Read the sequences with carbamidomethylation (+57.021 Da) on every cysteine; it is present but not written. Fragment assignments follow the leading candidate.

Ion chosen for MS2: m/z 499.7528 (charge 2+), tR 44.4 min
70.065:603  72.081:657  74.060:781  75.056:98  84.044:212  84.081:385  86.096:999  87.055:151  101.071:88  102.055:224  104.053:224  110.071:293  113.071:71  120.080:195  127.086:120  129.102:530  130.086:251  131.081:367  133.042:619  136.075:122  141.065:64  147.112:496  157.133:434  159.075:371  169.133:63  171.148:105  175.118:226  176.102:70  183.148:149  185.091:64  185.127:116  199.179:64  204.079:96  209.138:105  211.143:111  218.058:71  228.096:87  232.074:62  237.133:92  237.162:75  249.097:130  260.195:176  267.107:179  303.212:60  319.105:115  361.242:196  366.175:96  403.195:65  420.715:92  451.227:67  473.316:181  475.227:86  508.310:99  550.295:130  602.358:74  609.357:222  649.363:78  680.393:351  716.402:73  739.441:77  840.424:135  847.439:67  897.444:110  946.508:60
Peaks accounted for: 74.06: a1, 84.08: imm. K-NH3, 86.10: imm. L/I, 120.08: imm. F, 129.10: y1-H2O, 130.09: y1-NH3, 131.08: a2, 133.04: imm. C(cam), 141.07: b2-H2O, 147.11: y1, 159.08: b2, 260.20: y2, 319.11: b3, 361.24: y3, 420.72: y7(2+), 508.31: y4, 609.36: y5, 680.39: y6, 840.42: y7, 897.44: y8
Rank 1: TGCATFTLK (99%)
Formula: C43H71N11O14S | Calculated monoisotopic mass: 997.4903 Da | Error: +0.8 ppm | Backbone bonds with an ion: 8 of 8 | Protein: Alpha-2-macroglobulin bait region domain-containing protein (LOC115568978, A0A671UBV1) | Protein positions: 296-304 | Precursor neutral mass: 997.491 Da | Residues the ladder does not order: none
Probably co-isolated: AIEHVVMNEGLKR/3 at m/z 499.27, with 175.12: y1, 185.13: b2, 303.21: y2, 451.23: b4, 473.32: y4, 550.30: b5, 602.36: y5, 649.36: b6, 716.40: y6, 847.44: y7, 946.51: y8

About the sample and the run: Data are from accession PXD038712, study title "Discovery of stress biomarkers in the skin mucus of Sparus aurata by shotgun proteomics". Biological source: Sparus aurata. The proteins were cleaved with trypsin. The experiment used Q Exactive as its mass spectrometer.